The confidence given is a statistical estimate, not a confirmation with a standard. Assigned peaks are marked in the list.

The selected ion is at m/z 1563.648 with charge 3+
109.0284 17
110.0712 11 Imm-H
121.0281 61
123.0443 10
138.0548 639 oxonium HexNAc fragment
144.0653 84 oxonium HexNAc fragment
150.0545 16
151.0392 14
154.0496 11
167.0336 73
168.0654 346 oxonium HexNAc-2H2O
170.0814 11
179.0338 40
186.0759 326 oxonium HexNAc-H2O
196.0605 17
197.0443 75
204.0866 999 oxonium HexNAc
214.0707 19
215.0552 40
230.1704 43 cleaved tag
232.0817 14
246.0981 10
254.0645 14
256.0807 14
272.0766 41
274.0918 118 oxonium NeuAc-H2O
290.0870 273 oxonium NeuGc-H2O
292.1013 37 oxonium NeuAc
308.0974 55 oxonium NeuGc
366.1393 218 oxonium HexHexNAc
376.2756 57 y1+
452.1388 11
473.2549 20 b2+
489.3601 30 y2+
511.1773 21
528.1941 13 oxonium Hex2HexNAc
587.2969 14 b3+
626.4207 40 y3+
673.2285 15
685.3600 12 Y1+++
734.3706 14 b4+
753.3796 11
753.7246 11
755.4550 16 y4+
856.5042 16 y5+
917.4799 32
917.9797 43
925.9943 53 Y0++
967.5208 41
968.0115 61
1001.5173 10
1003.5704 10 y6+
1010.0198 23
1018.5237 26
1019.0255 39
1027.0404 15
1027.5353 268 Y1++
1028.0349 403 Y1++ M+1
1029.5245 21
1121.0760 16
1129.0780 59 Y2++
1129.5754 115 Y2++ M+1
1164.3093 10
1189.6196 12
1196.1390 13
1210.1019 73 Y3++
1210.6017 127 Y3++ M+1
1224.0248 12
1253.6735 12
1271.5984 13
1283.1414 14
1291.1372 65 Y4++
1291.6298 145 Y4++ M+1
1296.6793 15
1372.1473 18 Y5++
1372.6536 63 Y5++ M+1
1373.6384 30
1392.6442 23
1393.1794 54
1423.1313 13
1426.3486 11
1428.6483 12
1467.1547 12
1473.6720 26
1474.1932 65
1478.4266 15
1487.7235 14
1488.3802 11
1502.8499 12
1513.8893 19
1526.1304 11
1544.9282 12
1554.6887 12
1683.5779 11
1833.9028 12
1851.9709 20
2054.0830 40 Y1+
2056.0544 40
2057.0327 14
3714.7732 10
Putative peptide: (tmt)-NENFN(HexNAc4Hex7NeuAc2NeuGc1)FTEHLK(tmt) via the M+2 peak - 0.90
Modified residues: a TMT 6/10/11-plex tag on the N-terminus, an N-glycan of composition HexNAc4Hex7NeuAc2NeuGc1 on N5 and a TMT 6/10/11-plex tag on K11
Calculated mass: 4685.9413 Da
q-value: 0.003
Protein's organism: Bos taurus
Observed mass: 4687.922 Da (M+2 peak)
Residues whose order the peaks leave open: N1-E2

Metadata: Source organism: Bos taurus. Experimental condition: material: serum; time: 12-24 h after calving; mixed groups: retained placenta and physiologic puerperium samples plus pooled internal standard. Proteins were proteolysed with trypsin. The peptides were measured on Q Exactive.